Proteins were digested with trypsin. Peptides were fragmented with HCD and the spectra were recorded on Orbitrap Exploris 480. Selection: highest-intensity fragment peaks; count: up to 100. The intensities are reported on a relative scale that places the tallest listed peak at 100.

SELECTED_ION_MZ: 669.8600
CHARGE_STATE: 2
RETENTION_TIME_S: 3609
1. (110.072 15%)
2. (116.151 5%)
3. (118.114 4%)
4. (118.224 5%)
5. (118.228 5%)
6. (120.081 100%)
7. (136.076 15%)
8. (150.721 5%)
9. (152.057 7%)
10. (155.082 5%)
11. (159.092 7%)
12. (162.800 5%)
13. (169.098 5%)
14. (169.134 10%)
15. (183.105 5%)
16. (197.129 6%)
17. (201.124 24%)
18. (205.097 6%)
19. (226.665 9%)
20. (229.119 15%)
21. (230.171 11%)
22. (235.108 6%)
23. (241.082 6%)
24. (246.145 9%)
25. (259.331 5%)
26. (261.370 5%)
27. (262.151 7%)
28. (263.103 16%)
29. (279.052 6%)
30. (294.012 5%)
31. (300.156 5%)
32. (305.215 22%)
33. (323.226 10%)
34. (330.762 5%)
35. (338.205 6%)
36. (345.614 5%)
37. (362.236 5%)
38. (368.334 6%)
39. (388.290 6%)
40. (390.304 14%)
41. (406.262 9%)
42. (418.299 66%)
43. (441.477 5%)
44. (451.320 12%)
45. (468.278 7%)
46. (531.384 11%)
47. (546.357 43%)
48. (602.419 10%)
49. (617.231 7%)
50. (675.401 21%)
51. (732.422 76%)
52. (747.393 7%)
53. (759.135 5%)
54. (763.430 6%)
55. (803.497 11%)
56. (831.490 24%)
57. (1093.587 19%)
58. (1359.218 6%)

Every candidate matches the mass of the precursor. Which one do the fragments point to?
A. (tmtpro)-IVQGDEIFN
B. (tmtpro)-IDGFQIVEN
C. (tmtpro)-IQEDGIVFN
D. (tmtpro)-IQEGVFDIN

(D)
Totals of matched b and y ions: 1 for A, 1 for B, 3 for C and 7 for D.

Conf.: 99%
Ion assignments:
120.081  imm. F
229.119  y2-NH3
235.108  internal FD-CO
246.145  y2
263.103  internal FD
305.215  whole tag
390.304  a1
418.299  b1
546.357  b2
675.401  b3
732.422  b4
803.497  a5
831.490  b5
1093.587  b7